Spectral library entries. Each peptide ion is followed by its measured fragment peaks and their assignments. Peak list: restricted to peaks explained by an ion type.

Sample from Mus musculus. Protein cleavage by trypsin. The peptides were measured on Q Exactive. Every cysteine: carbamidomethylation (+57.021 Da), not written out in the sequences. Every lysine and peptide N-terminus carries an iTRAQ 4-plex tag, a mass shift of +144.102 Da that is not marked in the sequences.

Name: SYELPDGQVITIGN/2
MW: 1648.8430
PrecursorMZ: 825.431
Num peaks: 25
133.0610 6 y1
136.0760 17 Y immonium
145.1090 13 cleaved tag
158.0920 5 int. GQ-CO
173.0550 8 y2-NH3
186.0870 7 int. GQ
187.1440 19 int. IT-CO
190.0820 9 y2
197.1280 7 int. IT-H2O
213.0870 8 int. PD
215.1390 12 int. IT
232.1410 6 b1
270.1080 5 int. PDG
272.1590 4 int. TIG
303.1660 5 y3
395.2050 4 b2
398.1660 16 int. PDGQ
496.2540 8 a3
524.2470 57 b3
609.3360 8 a4
637.3320 100 b4
849.4150 14 b6
906.4350 12 b7
1034.4900 32 b8
1133.5620 10 b9
Match confidence: 99%